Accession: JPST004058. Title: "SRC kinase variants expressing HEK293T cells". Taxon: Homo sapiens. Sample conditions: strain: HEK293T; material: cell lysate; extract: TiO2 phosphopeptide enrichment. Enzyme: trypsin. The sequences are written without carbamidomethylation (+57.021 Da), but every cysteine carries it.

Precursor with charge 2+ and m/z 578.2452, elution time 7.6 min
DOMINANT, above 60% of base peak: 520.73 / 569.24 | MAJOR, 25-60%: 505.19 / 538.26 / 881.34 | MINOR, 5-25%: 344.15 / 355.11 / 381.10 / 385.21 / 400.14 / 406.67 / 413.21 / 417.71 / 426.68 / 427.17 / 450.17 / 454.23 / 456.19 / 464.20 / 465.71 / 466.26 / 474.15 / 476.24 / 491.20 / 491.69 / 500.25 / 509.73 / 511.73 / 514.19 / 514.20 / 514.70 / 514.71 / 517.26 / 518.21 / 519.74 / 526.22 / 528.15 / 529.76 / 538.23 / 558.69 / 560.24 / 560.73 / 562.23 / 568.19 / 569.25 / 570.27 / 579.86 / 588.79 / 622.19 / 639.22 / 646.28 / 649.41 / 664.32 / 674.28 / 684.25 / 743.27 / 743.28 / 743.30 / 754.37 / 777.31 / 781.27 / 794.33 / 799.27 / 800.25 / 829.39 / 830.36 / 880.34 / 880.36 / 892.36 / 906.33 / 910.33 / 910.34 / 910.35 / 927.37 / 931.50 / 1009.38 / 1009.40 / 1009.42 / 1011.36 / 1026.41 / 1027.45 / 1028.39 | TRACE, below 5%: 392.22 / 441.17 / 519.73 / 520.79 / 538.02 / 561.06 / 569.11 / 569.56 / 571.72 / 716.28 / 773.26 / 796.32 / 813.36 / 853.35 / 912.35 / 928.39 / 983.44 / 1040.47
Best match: DIDRY[Phospho]HEK
Estimated confidence: 99%
Modifications: phosphorylation on Y5; Calculated monoisotopic mass: 1154.4758 Da; Intensity explained: 33%; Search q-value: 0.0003; Protein match: Tetratricopeptide repeat protein 14 (TTC14, Q96N46); Protein's organism: Homo sapiens; Neutral mass: 1154.476 Da
Identified fragments:
569.24 → precursor-H2O²⁺
520.73 → y7²⁺
505.19 → b7²⁺
406.67 → y5²⁺
927.37 → y6
1009.38 → b7
910.35 → y6-NH3
464.20 → y6²⁺
413.21 → y3
511.73 → y7-H2O²⁺
500.25 → b4
639.22 → y4-NH3
880.34 → b6
344.15 → b3
743.28 → b5
794.33 → y5-H2O
1040.47 → y7